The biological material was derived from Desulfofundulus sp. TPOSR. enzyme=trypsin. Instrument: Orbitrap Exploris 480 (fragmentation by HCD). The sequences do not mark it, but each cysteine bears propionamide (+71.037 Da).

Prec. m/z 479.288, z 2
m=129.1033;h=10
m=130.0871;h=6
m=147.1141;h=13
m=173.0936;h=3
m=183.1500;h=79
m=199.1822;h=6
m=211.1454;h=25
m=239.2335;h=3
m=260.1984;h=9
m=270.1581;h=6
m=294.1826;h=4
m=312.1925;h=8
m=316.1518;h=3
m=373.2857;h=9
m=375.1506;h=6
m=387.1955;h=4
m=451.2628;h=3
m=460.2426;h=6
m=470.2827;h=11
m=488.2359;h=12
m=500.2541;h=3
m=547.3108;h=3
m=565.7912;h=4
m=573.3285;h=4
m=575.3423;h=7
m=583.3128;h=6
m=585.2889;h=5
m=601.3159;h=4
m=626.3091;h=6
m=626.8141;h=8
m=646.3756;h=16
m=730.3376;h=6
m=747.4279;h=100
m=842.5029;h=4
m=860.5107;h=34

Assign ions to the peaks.
- 147.1141: y1 +K
- 260.1984: y2 +L
- 373.2857: y3 +L
- 575.3423: y5 +SD
- 646.3756: y6 +A
- 747.4279: y7 +T
- 860.5107: y8 +L
- 211.1454: b2 +PL
- 312.1925: b3 +T
- 585.2889: b6 +ASD
- 129.1033: y1-H2O
- 130.0871: y1-NH3
- 842.5029: y8-H2O
- 294.1826: b3-H2O
- 183.1500: a2
- 470.2827: prec-H2O++
- 173.0936: int(TA)
- 316.1518: int(SDL)
- 375.1506: int(TASD)

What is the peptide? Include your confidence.
PLTASDLLK
Confidence: 0.99

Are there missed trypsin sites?
There are none.